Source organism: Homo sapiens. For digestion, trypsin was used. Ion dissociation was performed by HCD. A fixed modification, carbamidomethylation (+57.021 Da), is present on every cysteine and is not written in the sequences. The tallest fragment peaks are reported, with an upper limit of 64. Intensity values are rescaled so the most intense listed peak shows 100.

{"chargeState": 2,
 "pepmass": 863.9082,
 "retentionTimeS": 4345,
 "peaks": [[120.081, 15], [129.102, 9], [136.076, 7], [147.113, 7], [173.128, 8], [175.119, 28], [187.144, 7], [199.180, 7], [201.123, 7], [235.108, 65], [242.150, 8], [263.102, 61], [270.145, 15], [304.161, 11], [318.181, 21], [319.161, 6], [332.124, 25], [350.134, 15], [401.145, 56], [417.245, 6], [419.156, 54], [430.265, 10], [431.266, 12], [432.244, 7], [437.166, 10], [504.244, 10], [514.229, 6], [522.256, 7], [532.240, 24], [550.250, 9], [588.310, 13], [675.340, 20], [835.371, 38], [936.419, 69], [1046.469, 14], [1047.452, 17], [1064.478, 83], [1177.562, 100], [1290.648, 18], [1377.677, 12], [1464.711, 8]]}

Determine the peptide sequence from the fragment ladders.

Converting the precursor at m/z 863.9082 (2+) to neutral mass gives 1725.802 Da.

y ladder, read from the C-terminal end, beginning with water plus a proton (19.018):
y1 175.119: +156.101 = R
y2 304.161: +129.042 = a mass that would fit E
y3 417.245: +113.084 = L/I
y5 588.310: +171.065 = a gap that fits G + N (order open)
y6 675.340: +87.030 = S
y7 835.371: +160.031 = C(+57.02)
y8 936.419: +101.048 = T
y9 1064.478: +128.059 = Q
y10 1177.562: +113.084 = L/I
y11 1290.648: +113.086 = L/I
y12 1377.677: +87.029 = S
y13 1464.711: +87.034 = S
What is left from the last y ion to MH+: 262.10 = a gap that fits D + F, or M + M (order open)

Take a proton (1.007) as the start and read the b series from the N-terminus:
b2 263.102: +262.095 = a gap that fits D + F, or M + M (order open)
b3 350.134: +87.032 = S
b4 437.166: +87.032 = S
b5 550.250: +113.084 = L/I

So far the sequence reads {262.095}SSLLQTCS{171.065}L{129.042}R, with masses in place of the unread parts. Each L may be isoleucine.

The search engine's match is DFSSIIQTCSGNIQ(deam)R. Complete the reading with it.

262.095 Da is DF, whose residues add up to 262.095.
171.065 Da is GN, whose residues add up to 171.064.
129.042 Da is Q(deam), whose residues add up to 129.043.
Calculated mass 1725.799 Da; observed 1725.802 Da.

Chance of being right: 99%
Peak annotations:
120.081  Imm-F
173.128  SI-CO internal
175.119  y1
201.123  SI internal
235.108  a2
242.150  IQ internal
263.102  b2
304.161  y2
332.124  b3-H2O
350.134  b3
417.245  y3
419.156  b4-H2O
437.166  b4
522.256  a5
532.240  b5-H2O
550.250  b5
588.310  y5
675.340  y6
835.371  y7
936.419  y8
1046.469  y9-H2O
1047.452  y9-NH3
1064.478  y9
1177.562  y10
1290.648  y11
1377.677  y12
1464.711  y13